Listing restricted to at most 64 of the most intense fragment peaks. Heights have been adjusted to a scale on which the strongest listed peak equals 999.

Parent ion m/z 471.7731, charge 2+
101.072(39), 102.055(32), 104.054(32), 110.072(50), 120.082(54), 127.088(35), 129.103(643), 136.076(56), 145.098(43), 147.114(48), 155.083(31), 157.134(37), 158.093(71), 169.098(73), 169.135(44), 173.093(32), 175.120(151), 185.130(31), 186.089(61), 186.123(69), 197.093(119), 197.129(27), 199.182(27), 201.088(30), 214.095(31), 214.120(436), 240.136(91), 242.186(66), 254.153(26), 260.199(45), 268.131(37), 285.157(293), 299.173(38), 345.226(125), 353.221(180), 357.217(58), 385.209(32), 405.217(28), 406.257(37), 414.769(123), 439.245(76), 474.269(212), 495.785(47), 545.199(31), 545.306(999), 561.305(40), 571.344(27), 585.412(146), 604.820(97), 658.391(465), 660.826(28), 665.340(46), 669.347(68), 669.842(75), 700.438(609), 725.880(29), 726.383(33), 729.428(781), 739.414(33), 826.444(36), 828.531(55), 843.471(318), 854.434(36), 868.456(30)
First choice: VNALAEAVR 99%
Modifications: none | Elemental formula: C40H71N13O13 | Precursor error: +2.4 ppm | Cleavages seen: 7 of 8 | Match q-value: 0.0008 | Source protein: Chaperonin GroEL (groEL, A0A1M6E6S5) | Neutral mass: 941.532 Da | Cleavage: one end was not made by the enzyme | Order not fixed by the main ion series: A7-V8
Ions assigned:
545.306  y5+
729.428  y7+
658.391  y6+
214.120  b2+
843.471  y8+
285.157  b3+
474.269  y4+
175.120  y1+
345.226  y3+
197.093  b2-NH3+
158.093  y1-NH3+
186.123  a2+
186.089  internal NA
299.173  internal NAL
157.134  internal AL-CO
268.131  b3-NH3+
826.444  y8-NH3+
173.093  internal AE-CO
102.055  Imm-E
385.209  internal ALAE
185.130  internal AL
201.088  internal AE

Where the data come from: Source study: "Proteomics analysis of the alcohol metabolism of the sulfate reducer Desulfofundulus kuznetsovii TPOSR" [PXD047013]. The sample is from Desulfofundulus sp. TPOSR. Cell pellets sonicated in Tris-HCl, reduced (DTT), denatured (urea), alkylated (acrylamide), protein aggregation capture on magnetic beads, trypsin digestion, C8 cleanup; nanoLC C18 50 min gradient, Orbitrap Exploris 480 MS/MS, label-free quantification. Digestion of the proteins employed trypsin. The fragmentation method was HCD, and the measurements were made on Orbitrap Exploris 480.